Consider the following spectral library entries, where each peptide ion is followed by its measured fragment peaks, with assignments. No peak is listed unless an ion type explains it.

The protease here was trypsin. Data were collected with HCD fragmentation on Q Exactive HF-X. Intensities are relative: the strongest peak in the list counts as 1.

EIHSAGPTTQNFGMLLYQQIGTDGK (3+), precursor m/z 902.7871
101.073(0.09) [imm Q] 104.055(0.14) [imm M] 110.073(0.08) [imm H] 120.082(0.36) [imm F] 129.104(0.19) [y1-H2O]
136.078(0.18) [imm Y] 147.115(0.09) [y1] 204.137(0.28) [y2] 230.116(0.08) [y5-H2O²⁺] 262.122(0.10) [int. NF]
292.134(0.10) [int. YQ] 319.169(0.15) [y3] 380.199(0.11) [b3] 420.212(0.19) [y4] 477.236(0.73) [y5]
520.257(0.08) [b5-H2O] 538.267(0.10) [b5] 568.779(0.11) [b11²⁺] 590.322(0.39) [y6] 595.292(0.09) [b6]
633.305(0.10) [b12-H2O²⁺] 642.308(0.13) [b12²⁺] 661.817(0.17) [b13-H2O²⁺] 662.313(0.20) [b13-NH3²⁺] 670.822(0.29) [b13²⁺]
700.377(0.08) [y7-H2O] 701.354(0.17) [y7-NH3] 718.383(0.29) [y7] 727.338(0.10) [b14-H2O²⁺] 727.835(0.11) [b14-NH3²⁺]
736.347(0.22) [b14²⁺] 775.383(0.16) [b8-H2O] 784.373(0.10) [b15-NH3²⁺] 792.890(0.13) [b15²⁺] 793.390(0.17) [b8]
828.433(0.09) [y8-H2O] 829.416(0.23) [y8-NH3] 846.442(0.32) [y8] 894.445(0.11) [b9] 1009.508(1.00) [y9]
1122.591(0.57) [y10] 1136.553(0.14) [b11] 1235.680(0.30) [y11] 1340.646(0.10) [b13] 1423.742(0.25) [y13]
1471.685(0.10) [b14]
Posterior probability: 0.99

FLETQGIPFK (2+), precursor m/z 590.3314
101.072(0.02) [imm Q] 102.057(0.02) [imm E] 120.082(0.91) [imm F] 129.104(0.08) [y1-H2O] 130.088(0.05) [y1-NH3]
147.114(0.15) [y1] 186.090(0.02) [int. QG] 215.141(0.04) [int. LE-CO] 217.137(0.10) [int. PF-CO] 230.117(0.04) [int. TQ]
233.168(0.99) [a2] 243.137(0.06) [int. LE] 245.131(0.11) [int. PF] 261.163(0.34) [b2] 276.173(0.02) [y2-H2O]
287.139(0.03) [int. TQG] 294.184(0.10) [y2] 299.176(0.02) [int. QGI] 373.229(0.04) [y3-H2O] 390.208(0.05) [b3]
391.239(1.00) [y3] 400.223(0.02) [int. TQGI] 416.182(0.06) [int. ETQG] 491.258(0.02) [b4] 504.325(0.04) [y4]
507.793(0.02) [y9-H2O²⁺] 561.346(0.13) [y5] 658.324(0.02) [b6-H2O] 672.378(0.04) [y6-NH3] 676.334(0.02) [b6]
689.406(0.06) [y6] 790.454(0.22) [y7] 901.487(0.09) [y8-H2O] 919.499(0.41) [y8] 1032.587(0.07) [y9]
Posterior probability: 0.99

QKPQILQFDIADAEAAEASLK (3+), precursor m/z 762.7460
101.073(0.12) [a1] 120.083(0.28) [imm F] 129.104(0.40) [y1-H2O] 130.088(0.21) [y1-NH3] 147.115(0.45) [y1]
187.074(0.12) [int. AD] 199.183(0.47) [int. IL-CO] 201.090(0.15) [int. AE] 201.126(0.17) [y4-NH3²⁺] 226.122(0.17) [int. PQ]
227.178(0.23) [int. IL] 229.121(0.16) [int. DI] 239.153(0.35) [b2-H2O] 240.137(0.33) [b2-NH3] 242.152(0.15) [int. QI]
260.200(0.28) [y2] 263.105(0.17) [int. FD] 339.207(0.19) [int. PQI] 347.233(0.20) [y3] 391.165(0.15) [int. QFD]
418.271(0.23) [y4] 540.803(0.38) [b9-H2O²⁺] 547.317(0.21) [y5] 549.809(0.45) [b9²⁺] 578.338(0.20) [b5-NH3]
580.348(0.11) [int. PQILQ] 618.348(0.35) [y6] 689.390(0.65) [y7] 691.421(0.20) [b6-NH3] 818.434(0.54) [y8]
889.473(0.46) [y9] 1004.501(0.96) [y10] 1075.545(1.00) [y11] 1081.584(0.29) [b9-NH3] 1098.610(0.38) [b9]
1188.619(0.16) [y12] 1303.647(0.13) [y13]
Posterior probability: 0.99

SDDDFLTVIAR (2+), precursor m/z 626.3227
120.083(0.48) [imm F] 175.074(0.25) [a2] 175.121(0.92) [y1] 203.069(0.49) [b2] 246.159(0.21) [y2]
318.098(0.25) [b3] 359.245(0.29) [y3] 415.114(0.14) [b4-H2O] 433.126(0.31) [b4] 458.313(0.29) [y4]
559.363(1.00) [y5] 672.449(0.88) [y6] 819.520(0.38) [y7] 934.547(0.25) [y8] 1049.571(0.42) [y9]
Posterior probability: 0.99

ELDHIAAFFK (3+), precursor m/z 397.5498
102.057(0.07) [a1] 110.073(0.28) [imm H] 120.082(1.00) [imm F] 129.104(0.43) [y1-H2O] 130.088(0.31) [y1-NH3]
147.115(0.57) [y1] 191.120(0.11) [int. AF-CO] 215.142(0.12) [a2] 219.116(0.15) [int. AF] 221.131(0.07) [y3²⁺]
223.158(0.05) [int. HI-CO] 225.101(0.11) [int. DH-CO] 225.126(0.08) [b2-H2O] 251.153(0.05) [int. HI] 253.096(0.45) [int. DH]
267.152(0.16) [int. FF-CO] 276.174(0.13) [y2-H2O] 290.153(0.09) [int. AAF] 294.185(0.78) [y2] 295.148(0.04) [int. FF]
366.182(0.19) [int. LDH] 417.242(0.19) [y7²⁺] 437.221(0.06) [int. DHIA] 441.255(0.42) [y3] 465.749(0.11) [y8-H2O²⁺]
474.756(0.36) [y8²⁺] 477.215(0.93) [b4-H2O] 512.293(0.53) [y4] 531.298(0.04) [y9²⁺] 583.331(0.35) [y5]
590.301(0.62) [b5-H2O] 661.339(0.35) [b6-H2O] 696.417(0.23) [y6] 732.379(0.09) [b7-H2O]
Posterior probability: 0.99